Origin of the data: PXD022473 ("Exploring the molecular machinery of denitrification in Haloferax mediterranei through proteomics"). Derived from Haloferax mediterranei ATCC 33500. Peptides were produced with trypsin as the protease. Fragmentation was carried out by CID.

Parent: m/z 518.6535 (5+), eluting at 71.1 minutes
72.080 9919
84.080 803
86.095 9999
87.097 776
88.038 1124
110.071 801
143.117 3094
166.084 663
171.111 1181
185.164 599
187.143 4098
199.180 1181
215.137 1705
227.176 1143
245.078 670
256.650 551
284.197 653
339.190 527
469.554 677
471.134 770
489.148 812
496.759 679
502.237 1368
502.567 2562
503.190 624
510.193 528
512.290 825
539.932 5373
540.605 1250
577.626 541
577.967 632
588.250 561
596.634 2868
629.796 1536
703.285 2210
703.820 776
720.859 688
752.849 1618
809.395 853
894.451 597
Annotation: y4 at 512.290, y4++ at 256.650, y10++ at 629.796, y12++ at 752.849, y12+++ at 502.237, y13++ at 809.395, y13+++ at 539.932, y14+++ at 577.626, y15++ at 894.451, y15+++ at 596.634, b2 at 215.137, b5 at 588.250, b6 at 703.285, a2 at 187.143, int GI-CO at 143.117, int GI at 171.111, int II-CO at 199.180, int II at 227.176, int ED at 245.078, int GII at 284.197, int EDED at 489.148, immonium V at 72.080, immonium L/I at 86.095, immonium D at 88.038, immonium H at 110.071
Sequence: TLEDEDVGIIVM[Oxidation]HEHDLDHLSR
Chance of being right: 0.90
Modified residues: oxidation on M12 | Formula: C109H173N31O40S | Monoisotopic mass: 2588.2177 Da | Error: +5.2 ppm | Cleavages seen: 9 of 21 | Taxon: Haloferax mediterranei | Observed mass: 2588.231 Da | Stretches of unproven order: T1-L2, E3-E5, V11-M12, H13-D18, H19-R22